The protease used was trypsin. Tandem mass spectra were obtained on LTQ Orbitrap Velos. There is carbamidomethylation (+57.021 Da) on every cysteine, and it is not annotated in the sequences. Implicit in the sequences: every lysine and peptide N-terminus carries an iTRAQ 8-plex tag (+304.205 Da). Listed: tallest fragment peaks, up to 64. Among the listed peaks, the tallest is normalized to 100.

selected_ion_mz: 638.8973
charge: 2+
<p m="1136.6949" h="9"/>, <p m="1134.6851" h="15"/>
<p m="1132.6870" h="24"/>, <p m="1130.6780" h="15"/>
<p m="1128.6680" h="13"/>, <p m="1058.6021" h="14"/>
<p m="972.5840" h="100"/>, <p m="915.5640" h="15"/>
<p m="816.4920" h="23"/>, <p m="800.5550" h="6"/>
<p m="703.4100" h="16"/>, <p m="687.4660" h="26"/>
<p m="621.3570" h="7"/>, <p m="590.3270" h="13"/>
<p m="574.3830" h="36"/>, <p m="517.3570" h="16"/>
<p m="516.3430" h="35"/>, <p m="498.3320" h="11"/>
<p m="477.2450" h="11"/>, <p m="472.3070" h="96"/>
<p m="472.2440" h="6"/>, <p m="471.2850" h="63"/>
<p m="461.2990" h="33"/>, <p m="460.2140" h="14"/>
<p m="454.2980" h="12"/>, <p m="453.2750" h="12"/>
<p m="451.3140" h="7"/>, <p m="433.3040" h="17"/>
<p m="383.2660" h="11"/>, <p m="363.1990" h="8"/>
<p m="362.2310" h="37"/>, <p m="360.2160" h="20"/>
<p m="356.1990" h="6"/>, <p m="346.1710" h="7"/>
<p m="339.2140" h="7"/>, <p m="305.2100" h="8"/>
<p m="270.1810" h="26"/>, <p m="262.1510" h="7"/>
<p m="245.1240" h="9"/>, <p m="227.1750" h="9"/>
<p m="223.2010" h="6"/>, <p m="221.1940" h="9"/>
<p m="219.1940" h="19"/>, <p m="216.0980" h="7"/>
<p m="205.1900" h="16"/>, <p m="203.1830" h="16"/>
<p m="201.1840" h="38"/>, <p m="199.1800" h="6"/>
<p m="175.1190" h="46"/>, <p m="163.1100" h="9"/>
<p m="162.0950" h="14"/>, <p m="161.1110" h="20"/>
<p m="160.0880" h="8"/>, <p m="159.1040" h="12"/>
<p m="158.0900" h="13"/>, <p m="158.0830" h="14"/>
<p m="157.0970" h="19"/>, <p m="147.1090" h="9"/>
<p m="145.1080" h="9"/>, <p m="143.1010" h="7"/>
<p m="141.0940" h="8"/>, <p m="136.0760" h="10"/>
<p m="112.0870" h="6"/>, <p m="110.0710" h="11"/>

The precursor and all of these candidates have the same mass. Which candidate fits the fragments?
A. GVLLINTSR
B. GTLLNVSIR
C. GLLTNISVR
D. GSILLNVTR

Choice A, GVLLINTSR. Matched b and y ions by option: 13 for A, 3 for B, 3 for C and 3 for D.

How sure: high
Identified fragments: 175.1190 -> y1 | 262.1510 -> y2 | 363.1990 -> y3 | 477.2450 -> y4 | 590.3270 -> y5 | 703.4100 -> y6 | 816.4920 -> y7 | 915.5640 -> y8 | 362.2310 -> b1 | 461.2990 -> b2 | 574.3830 -> b3 | 687.4660 -> b4 | 800.5550 -> b5 | 158.0900 -> y1-NH3 | 245.1240 -> y2-NH3 | 346.1710 -> y3-NH3 | 460.2140 -> y4-NH3 | 433.3040 -> a2 | 112.0870 -> immonium R-NH3 | 305.2100 -> whole tag